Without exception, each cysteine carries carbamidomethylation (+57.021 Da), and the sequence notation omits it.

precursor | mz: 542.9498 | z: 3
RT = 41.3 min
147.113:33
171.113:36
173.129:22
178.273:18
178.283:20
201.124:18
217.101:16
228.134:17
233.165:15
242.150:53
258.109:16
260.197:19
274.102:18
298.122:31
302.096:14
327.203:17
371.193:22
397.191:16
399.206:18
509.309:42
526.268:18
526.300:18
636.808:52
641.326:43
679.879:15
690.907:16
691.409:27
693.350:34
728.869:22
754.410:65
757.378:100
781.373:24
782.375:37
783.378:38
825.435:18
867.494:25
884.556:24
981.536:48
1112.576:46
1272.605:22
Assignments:
  147.113 y_1+
  260.197 y_2+
  526.300 y_4+
  641.326 y_5+
  754.410 y_6+
  867.494 y_7+
  981.536 y_8+
  1112.576 y_9+
  1272.605 y_10+
  636.808 y_10++
  693.350 y_11++
  728.869 y_12++
  757.378 y_13++
  171.113 b_2+
  242.150 b_3+
  228.134 int. NI
Plausible peptides:
1) IGALCMNIIDHELK	99%
Elemental formula: C70H119N19O21S2; Mass error: +0.4 ppm; Matched intensity: 55%; Backbone bonds with an ion: 12 of 13; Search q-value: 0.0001; Neutral mass: 1625.828 Da

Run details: The study's record names Homo sapiens and Mus musculus. The sample: genotype: JMJD5 wild type. Enzyme used for proteolysis: trypsin. Mass spectrometer: Orbitrap Fusion Lumos. Fragmentation method: HCD.